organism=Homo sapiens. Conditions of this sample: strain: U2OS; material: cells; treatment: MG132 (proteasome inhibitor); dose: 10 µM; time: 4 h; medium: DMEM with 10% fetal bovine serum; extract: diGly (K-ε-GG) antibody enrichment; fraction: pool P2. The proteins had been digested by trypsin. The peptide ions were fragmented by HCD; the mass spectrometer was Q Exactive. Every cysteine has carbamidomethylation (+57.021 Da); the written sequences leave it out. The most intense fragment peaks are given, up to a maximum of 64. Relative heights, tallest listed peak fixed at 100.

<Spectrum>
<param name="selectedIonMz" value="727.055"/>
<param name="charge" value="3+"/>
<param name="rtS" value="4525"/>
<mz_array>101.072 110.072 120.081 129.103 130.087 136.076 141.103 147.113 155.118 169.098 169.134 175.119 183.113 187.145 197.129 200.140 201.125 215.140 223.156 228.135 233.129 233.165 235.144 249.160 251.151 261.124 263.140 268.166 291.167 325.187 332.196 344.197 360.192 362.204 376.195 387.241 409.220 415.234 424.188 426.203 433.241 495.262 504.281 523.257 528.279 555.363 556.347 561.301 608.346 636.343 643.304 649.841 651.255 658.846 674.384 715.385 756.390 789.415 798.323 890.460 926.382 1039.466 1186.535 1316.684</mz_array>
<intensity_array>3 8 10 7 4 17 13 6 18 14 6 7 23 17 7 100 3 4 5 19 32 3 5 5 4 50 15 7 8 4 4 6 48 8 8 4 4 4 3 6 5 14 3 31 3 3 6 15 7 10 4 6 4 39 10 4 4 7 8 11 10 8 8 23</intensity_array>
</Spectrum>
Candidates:
1. NLPYVYIPSK(gg)TDLGAAAGSK	99%
Formula: C98H155N25O31
Calculated monoisotopic mass: 2178.1321 Da
Share of listed intensity explained: 67%
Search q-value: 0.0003
Protein match: H/ACA ribonucleoprotein complex subunit 2 (NHP2, Q9NX24)
Species: Homo sapiens
Ion assignments: y1-H2O = 129.103 | y1-NH3 = 130.087 | immonium Y = 136.076 | y1 = 147.113 | a2 = 200.140 | b2 = 228.135 | int PY-CO = 233.129 | int YV-CO = 235.144 | int PY = 261.124 | int YV = 263.140 | y3 = 291.167 | b3 = 325.187 | y4-H2O = 344.197 | int PYV = 360.192 | y4 = 362.204 | y5-H2O = 415.234 | int YVY = 426.203 | y5 = 433.241 | y6 = 504.281 | int PYVY = 523.257 | int PSK(gg)T = 528.279 | y7 = 561.301 | b10-H2O++ = 636.343 | int PSK(gg)TD = 643.304 | y13-H2O++ = 649.841 | y13++ = 658.846 | y8 = 674.384 | y14++ = 715.385 | int PSK(gg)TDL = 756.390 | y9 = 789.415 | y10 = 890.460 | y13 = 1316.684